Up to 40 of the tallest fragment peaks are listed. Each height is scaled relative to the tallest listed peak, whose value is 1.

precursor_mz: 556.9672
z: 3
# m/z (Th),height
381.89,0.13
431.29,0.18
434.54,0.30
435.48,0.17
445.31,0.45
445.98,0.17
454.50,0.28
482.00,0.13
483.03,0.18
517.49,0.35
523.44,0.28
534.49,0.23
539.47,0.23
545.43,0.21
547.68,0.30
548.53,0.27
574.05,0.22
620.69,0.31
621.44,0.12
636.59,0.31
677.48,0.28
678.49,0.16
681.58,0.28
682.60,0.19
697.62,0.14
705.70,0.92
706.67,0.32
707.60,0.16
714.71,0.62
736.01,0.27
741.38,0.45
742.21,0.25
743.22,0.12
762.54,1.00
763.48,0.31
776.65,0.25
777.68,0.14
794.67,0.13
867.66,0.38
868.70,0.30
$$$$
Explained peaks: y7 = 762.54; y7(2+) = 381.89; y9(2+) = 482.00; y10(2+) = 517.49; y11(2+) = 574.05; y14(2+) = 714.71; b6 = 523.44; b7 = 636.59; b9 = 794.67; b10(2+) = 454.50; b11(2+) = 483.03; b12(2+) = 547.68; y4-NH3 = 431.29; b9-H2O = 776.65; y6 or y14-H2O(2+) = 705.70; y7 iso1 = 763.48; b9-H2O iso1 = 777.68
Peptide matches:
* AGLPALLASIGEQDADK [90%]
Modified residues: none
Formula: C72H121N19O26
Error: +4.0 ppm
Cleavages seen: 8 of 16
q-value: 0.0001
Taxon: Selaginella moellendorffii
Neutral mass: 1667.880 Da
Residues whose order the peaks leave open: A1-L3, P4-L6, Q13-K17

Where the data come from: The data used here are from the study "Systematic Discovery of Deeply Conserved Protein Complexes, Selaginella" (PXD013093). Sample origin: Selaginella moellendorffii. Conditions of this sample: run type: fraction series; material: green tissue; extract: native protein extract, size exclusion chromatography; fraction: SEC fraction 26. The digestion used trypsin. Instrument: Orbitrap Fusion Lumos. The fragment scans are low resolution (about ±0.5 m/z).